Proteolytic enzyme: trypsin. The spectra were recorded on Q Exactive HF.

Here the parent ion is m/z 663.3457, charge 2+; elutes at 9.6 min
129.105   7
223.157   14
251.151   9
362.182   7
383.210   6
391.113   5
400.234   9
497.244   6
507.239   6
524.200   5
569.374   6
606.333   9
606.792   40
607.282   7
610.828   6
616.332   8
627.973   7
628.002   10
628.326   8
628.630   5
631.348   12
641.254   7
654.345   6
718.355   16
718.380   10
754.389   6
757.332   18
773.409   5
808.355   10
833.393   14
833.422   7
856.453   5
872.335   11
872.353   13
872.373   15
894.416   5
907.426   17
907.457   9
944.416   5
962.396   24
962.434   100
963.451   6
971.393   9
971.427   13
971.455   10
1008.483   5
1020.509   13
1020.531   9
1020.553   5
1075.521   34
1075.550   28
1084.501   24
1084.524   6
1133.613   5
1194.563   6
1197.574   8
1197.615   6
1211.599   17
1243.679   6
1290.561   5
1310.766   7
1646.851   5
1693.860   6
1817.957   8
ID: KIIVDSYGGM(+15.99)AR (confidence 90%)
Modifications: oxidation on M10 | Calculated monoisotopic mass: 1324.6809 Da | Precursor error: -3.1 ppm | Bond coverage: 6 of 11 | Order not fixed by the main ion series: S6-Y7, G8-R12
Assigned peaks:
1084.501,y10
757.332,y7
907.426,y9-CH4SO
971.427,y9
872.353,y8
1020.509,y10-CH4SO
631.348,precursor-CH4SO^2
808.355,y8-CH4SO
1197.574,y11
507.239,y5
654.345,precursor-H2O^2
569.374,b5